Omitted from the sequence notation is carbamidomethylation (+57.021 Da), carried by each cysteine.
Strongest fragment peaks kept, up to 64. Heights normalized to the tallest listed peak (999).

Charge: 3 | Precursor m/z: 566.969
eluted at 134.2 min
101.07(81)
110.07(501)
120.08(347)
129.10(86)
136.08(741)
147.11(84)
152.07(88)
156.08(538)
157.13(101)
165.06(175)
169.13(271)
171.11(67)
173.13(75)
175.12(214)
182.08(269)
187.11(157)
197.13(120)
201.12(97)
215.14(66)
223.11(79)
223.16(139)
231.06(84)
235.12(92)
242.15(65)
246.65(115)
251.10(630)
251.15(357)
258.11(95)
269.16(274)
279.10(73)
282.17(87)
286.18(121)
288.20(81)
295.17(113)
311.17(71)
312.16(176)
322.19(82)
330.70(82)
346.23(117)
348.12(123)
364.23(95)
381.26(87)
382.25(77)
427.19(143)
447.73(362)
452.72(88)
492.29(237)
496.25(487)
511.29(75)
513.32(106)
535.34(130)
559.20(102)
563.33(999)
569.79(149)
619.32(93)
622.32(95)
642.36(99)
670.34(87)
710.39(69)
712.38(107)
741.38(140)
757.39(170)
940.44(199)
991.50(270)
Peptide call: HLLQAPVDDAQEILH - 99%
Modifications: none
Formula: C75H119N21O24
Monoisotopic mass: 1697.8737 Da
Matched intensity: 40%
Bonds covered: 11 of 14
From protein: Protein transport protein Sec23A (SEC23A, Q15436)
Taxon: Homo sapiens
Identified fragments: 101.07 imm. Q, 110.07 imm. H, 156.08 y1, 223.16 a2, 246.65 b4(2+), 251.15 b2, 269.16 y2, 282.17 b5(2+), 311.17 y5-H2O(2+), 312.16 internal PVD, 330.70 b6(2+), 346.23 b3-H2O, 364.23 b3, 382.25 y3, 427.19 internal PVDD, 492.29 b4, 511.29 y4, 535.34 a5, 563.33 b5, 622.32 y5-NH3, 710.39 y6, 940.44 y8

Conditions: The biological source of the sample is Homo sapiens. Fragmented using HCD.